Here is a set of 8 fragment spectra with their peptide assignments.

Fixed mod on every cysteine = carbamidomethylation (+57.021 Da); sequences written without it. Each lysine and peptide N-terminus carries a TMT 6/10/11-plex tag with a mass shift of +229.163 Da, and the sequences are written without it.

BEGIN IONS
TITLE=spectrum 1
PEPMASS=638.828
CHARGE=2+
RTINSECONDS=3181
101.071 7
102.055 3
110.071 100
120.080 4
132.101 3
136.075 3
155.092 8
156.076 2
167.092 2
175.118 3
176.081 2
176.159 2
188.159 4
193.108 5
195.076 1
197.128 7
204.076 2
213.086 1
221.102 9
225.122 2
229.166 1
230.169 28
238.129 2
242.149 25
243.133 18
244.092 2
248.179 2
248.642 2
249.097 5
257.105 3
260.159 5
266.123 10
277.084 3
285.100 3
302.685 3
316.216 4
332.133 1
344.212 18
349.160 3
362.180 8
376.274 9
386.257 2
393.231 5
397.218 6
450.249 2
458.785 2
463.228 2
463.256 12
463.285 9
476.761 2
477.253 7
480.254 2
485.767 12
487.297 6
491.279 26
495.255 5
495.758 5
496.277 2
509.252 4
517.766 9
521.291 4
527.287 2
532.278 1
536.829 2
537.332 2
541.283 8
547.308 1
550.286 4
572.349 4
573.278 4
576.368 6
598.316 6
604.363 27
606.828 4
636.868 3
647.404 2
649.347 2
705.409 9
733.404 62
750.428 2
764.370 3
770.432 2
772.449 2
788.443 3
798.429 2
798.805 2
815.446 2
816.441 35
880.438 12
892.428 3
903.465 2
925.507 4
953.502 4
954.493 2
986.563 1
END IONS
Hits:
- NFLEM(+15.99)HQL [99%]
Elemental formula: C54[13C]4H90N13[15N]O16S
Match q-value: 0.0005
Measured neutral mass: 1275.641 Da
Stretches of unproven order: none
Explained peaks:
  132.101 y1
  260.159 y2
  397.218 y3
  344.212 b1
  491.279 b2
  604.363 b3
  733.404 b4
  880.438 b5
  509.252 b6^2
  573.278 b7^2
  242.149 y2-H2O
  243.133 y2-NH3
  480.254 y4-CH4SO
  816.441 b5-CH4SO
  953.502 b6-CH4SO
  316.216 a1
  463.285 a2
  576.368 a3
  705.409 a4
  606.828 precursor-CH4SO^2
  238.129 int. HQ-CO
  257.105 int. M(+15.99)H-CO
  266.123 int. HQ
  277.084 int. EM(+15.99)
  285.100 int. M(+15.99)H
  101.071 Q immonium
  102.055 E immonium
  110.071 H immonium
  120.080 F immonium
  230.169 intact tag

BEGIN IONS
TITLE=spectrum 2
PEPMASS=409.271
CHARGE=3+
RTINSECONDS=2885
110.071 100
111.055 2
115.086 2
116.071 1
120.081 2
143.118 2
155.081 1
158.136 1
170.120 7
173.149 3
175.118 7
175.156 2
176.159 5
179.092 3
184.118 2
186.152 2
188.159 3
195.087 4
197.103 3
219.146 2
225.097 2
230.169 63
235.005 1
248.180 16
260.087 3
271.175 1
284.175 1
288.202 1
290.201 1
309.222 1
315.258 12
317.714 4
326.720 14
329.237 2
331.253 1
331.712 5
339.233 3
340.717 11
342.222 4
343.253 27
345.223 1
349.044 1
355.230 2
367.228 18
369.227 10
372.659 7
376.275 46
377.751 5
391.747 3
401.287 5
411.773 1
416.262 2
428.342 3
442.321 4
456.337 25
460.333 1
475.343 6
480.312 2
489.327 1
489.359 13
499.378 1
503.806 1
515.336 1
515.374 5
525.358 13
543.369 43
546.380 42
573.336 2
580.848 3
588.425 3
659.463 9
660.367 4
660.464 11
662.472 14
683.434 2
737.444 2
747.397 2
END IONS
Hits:
- IISHGIK [98%]
Elemental formula: C51[13C]8H102N12[15N]2O13
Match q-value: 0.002
Measured neutral mass: 1224.791 Da
Stretches of unproven order: none
Explained peaks:
  376.275 y1
  489.359 y2
  546.380 y3
  683.434 y4
  342.222 y4^2
  343.253 b1
  456.337 b2
  543.369 b3
  340.717 b4^2
  737.444 b5
  369.227 b5^2
  525.358 b3-H2O
  331.712 b4-H2O^2
  315.258 a1
  428.342 a2
  515.374 a3
  195.087 int. HG
  197.103 int. SH-CO
  225.097 int. SH
  110.071 H immonium
  230.169 intact tag

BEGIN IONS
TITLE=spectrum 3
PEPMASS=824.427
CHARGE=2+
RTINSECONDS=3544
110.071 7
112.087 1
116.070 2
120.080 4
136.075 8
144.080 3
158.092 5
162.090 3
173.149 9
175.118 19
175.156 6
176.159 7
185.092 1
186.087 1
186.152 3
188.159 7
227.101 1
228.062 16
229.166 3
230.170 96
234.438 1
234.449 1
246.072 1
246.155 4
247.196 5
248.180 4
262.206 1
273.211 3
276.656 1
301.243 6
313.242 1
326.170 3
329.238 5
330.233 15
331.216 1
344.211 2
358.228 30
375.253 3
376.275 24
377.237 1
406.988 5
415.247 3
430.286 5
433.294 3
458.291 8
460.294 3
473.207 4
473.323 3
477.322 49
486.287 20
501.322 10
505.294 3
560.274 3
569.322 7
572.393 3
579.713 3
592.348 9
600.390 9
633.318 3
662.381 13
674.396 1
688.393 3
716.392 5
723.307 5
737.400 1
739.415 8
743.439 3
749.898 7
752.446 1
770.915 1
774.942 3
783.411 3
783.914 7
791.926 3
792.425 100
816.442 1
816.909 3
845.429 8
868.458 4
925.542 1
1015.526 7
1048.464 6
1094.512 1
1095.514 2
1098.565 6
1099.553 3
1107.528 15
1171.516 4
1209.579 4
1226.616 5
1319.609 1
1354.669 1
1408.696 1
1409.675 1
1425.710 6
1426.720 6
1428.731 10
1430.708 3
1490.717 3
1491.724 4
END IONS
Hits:
- QQM(+15.99)FEFDTK [99%]
Elemental formula: C68[13C]8H116N14[15N]2O22S
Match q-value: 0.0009
Measured neutral mass: 1646.839 Da
Stretches of unproven order: none
Explained peaks:
  376.275 y1
  477.322 y2
  592.348 y3
  739.415 y4
  868.458 y5
  1015.526 y6
  358.228 b1
  486.287 b2
  633.318 b3
  1171.516 b7
  460.294 y2-NH3
  1098.565 y7-CH4SO
  1226.616 y8-CH4SO
  569.322 b3-CH4SO
  716.392 b4-CH4SO
  845.429 b5-CH4SO
  1107.528 b7-CH4SO
  330.233 a1
  458.291 a2
  792.425 precursor-CH4SO^2
  120.080 F immonium
  230.170 intact tag

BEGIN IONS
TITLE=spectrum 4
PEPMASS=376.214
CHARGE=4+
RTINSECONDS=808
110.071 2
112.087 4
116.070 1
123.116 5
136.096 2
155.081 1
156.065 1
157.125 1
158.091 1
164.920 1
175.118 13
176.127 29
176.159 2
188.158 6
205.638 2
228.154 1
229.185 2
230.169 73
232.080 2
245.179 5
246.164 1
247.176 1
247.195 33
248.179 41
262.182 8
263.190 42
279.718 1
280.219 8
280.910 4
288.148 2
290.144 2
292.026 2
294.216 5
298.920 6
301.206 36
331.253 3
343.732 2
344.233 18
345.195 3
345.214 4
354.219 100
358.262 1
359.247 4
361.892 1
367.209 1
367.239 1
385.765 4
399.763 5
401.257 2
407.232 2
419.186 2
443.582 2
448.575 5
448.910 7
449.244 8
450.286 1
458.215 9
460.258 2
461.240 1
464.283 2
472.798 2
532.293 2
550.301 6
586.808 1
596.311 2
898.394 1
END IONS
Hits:
- KPGGEREDR [90%]
Elemental formula: C57[13C]8H110N18[15N]2O20
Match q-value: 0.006
Measured neutral mass: 1500.827 Da
Stretches of unproven order: P2-G4
Explained peaks:
  175.118 y1
  290.144 y2
  419.186 y3
  288.148 y4^2
  458.215 y8^2
  294.216 b1^2
  399.763 b4^2
  464.283 b5^2
  361.892 b6^3
  158.091 y1-NH3
  898.394 y8-NH3
  112.087 R-NH3 immonium
  230.169 intact tag

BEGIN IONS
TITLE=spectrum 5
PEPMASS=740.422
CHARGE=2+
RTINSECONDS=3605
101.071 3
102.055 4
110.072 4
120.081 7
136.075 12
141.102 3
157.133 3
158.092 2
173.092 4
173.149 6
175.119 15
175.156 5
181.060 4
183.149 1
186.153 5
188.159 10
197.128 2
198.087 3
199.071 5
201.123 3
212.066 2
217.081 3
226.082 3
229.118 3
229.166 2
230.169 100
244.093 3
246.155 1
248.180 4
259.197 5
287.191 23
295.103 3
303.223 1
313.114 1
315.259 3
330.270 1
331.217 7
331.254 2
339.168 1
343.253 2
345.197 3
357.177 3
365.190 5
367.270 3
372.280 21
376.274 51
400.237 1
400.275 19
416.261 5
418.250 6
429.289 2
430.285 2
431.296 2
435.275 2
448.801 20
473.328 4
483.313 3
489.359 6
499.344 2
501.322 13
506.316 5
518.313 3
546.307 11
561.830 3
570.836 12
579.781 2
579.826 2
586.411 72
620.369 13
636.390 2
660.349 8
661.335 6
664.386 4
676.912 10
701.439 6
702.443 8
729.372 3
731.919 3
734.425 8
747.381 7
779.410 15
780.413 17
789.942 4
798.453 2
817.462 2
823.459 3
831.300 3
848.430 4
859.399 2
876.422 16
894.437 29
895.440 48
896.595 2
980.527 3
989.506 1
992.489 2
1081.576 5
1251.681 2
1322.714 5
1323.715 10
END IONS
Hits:
- GITYDDPIK [99%]
Elemental formula: C62[13C]8H112N12[15N]2O20
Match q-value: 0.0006
Measured neutral mass: 1478.829 Da
Stretches of unproven order: none
Explained peaks:
  376.274 y1
  489.359 y2
  586.411 y3
  701.439 y4
  287.191 b1
  400.275 b2
  501.322 b3
  664.386 b4
  779.410 b5
  894.437 b6
  798.453 y5-H2O
  483.313 b3-H2O
  876.422 b6-H2O
  259.197 a1
  372.280 a2
  473.328 a3
  636.390 a4
  136.075 Y immonium
  230.169 intact tag

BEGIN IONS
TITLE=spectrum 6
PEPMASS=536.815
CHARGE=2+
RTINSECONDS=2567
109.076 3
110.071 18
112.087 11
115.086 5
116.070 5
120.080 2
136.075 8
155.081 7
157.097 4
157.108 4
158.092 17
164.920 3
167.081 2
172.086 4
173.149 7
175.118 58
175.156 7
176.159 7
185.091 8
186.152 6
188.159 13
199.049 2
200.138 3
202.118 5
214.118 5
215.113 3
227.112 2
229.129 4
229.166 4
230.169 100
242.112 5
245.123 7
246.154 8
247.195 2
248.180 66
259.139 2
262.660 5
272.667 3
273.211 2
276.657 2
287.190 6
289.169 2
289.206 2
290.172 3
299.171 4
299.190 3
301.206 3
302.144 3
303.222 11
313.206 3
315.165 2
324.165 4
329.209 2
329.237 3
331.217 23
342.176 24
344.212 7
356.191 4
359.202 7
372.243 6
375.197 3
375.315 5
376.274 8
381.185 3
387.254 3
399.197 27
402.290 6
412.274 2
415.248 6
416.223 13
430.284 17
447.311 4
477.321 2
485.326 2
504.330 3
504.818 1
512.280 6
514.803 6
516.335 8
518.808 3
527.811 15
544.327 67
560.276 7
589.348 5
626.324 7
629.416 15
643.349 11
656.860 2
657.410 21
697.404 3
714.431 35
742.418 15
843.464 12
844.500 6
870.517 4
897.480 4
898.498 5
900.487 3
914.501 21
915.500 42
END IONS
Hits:
- TVNIGPSR [99%]
Elemental formula: C43[13C]4H82N13[15N]O14
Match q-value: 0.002
Measured neutral mass: 1071.615 Da
Stretches of unproven order: P6-S7
Explained peaks:
  175.118 y1
  359.202 y3
  416.223 y4
  643.349 y6
  742.418 y7
  331.217 b1
  430.284 b2
  544.327 b3
  657.410 b4
  714.431 b5
  157.108 y1-H2O
  158.092 y1-NH3
  245.123 y2-NH3
  342.176 y3-NH3
  399.197 y4-NH3
  512.280 y5-NH3
  626.324 y6-NH3
  412.274 b2-H2O
  697.404 b5-NH3
  303.222 a1
  402.290 a2
  516.335 a3
  629.416 a4
  527.811 precursor-H2O^2
  155.081 int. GP
  157.097 int. PS-CO
  167.081 int. PS-H2O
  185.091 int. PS
  214.118 int. VN
  242.112 int. GPS
  112.087 R-NH3 immonium
  230.169 intact tag

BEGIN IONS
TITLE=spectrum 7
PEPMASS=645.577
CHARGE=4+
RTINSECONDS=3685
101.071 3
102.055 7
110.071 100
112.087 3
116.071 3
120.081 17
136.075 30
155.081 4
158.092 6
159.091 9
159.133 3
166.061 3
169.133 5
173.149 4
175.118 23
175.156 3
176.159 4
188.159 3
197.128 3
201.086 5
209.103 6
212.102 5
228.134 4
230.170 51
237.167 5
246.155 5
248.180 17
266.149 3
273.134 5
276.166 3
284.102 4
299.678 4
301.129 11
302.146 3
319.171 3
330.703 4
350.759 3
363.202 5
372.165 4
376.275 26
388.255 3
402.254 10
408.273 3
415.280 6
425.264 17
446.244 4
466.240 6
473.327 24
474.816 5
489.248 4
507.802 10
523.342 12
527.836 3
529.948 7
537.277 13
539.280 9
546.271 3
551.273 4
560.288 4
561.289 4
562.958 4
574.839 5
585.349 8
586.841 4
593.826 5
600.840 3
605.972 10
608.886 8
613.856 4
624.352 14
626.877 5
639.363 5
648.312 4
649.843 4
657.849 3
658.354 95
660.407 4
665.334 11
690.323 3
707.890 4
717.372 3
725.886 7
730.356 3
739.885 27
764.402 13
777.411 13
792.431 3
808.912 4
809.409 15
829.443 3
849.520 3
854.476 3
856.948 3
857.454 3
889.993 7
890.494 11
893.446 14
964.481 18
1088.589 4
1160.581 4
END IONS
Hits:
- SEKPNWDYHAEVQAFGSR [99%]
Elemental formula: C110[13C]8H173N29[15N]2O34
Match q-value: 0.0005
Measured neutral mass: 2578.279 Da
Stretches of unproven order: S1-E2, P4-N5, G16-S17
Explained peaks:
  175.118 y1
  319.171 y3
  466.240 y4
  537.277 y5
  665.334 y6
  764.402 y7
  893.446 y8
  964.481 y9
  551.273 y10^2
  690.323 y12^2
  446.244 b2
  402.254 b3^2
  507.802 b5^2
  600.840 b6^2
  658.354 b7^2
  739.885 b8^2
  539.280 b9^3
  562.958 b10^3
  605.972 b11^3
  158.092 y1-NH3
  302.146 y3-NH3
  648.312 y6-NH3
  649.843 b7-NH3^2
  201.086 int. AE
  209.103 int. HA
  212.102 int. PN
  228.134 int. VQ
  273.134 int. NW-CO
  301.129 int. NW
  372.165 int. YHA
  101.071 Q immonium
  102.055 E immonium
  110.071 H immonium
  112.087 R-NH3 immonium
  120.081 F immonium
  136.075 Y immonium
  159.091 W immonium
  230.170 intact tag

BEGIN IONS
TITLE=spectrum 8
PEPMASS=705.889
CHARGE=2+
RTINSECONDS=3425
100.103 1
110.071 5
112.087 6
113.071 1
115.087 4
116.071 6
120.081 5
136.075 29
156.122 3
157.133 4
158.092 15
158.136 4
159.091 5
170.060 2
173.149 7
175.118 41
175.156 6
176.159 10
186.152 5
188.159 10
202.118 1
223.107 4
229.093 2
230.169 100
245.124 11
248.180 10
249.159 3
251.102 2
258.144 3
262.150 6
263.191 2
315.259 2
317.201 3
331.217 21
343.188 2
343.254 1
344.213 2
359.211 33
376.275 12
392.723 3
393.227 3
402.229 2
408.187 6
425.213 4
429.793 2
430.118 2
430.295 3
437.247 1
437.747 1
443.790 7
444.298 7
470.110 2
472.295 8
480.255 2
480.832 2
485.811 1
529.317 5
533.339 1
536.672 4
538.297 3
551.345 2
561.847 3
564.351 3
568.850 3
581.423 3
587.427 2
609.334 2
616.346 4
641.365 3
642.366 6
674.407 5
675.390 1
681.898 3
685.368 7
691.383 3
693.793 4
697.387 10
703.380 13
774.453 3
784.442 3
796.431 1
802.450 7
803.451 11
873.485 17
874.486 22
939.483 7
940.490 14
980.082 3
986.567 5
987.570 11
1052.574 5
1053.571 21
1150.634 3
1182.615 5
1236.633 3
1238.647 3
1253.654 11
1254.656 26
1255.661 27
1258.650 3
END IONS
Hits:
- ELGSSVALYSR [99%]
Elemental formula: C59[13C]4H104N15[15N]O20
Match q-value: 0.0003
Measured neutral mass: 1409.763 Da
Stretches of unproven order: none
Explained peaks:
  175.118 y1
  262.150 y2
  425.213 y3
  538.297 y4
  609.334 y5
  939.483 y9
  1052.574 y10
  359.211 b1
  472.295 b2
  529.317 b3
  616.346 b4
  703.380 b5
  802.450 b6
  873.485 b7
  986.567 b8
  158.092 y1-NH3
  245.124 y2-NH3
  408.187 y3-NH3
  685.368 b5-H2O
  784.442 b6-H2O
  331.217 a1
  444.298 a2
  675.390 a5
  774.453 a6
  258.144 int. LGS
  112.087 R-NH3 immonium
  136.075 Y immonium
  230.169 intact tag

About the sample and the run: The sample was obtained from Mus musculus. The sample was digested using trypsin. The fragmentation method was HCD, and the measurements were made on Q Exactive Plus.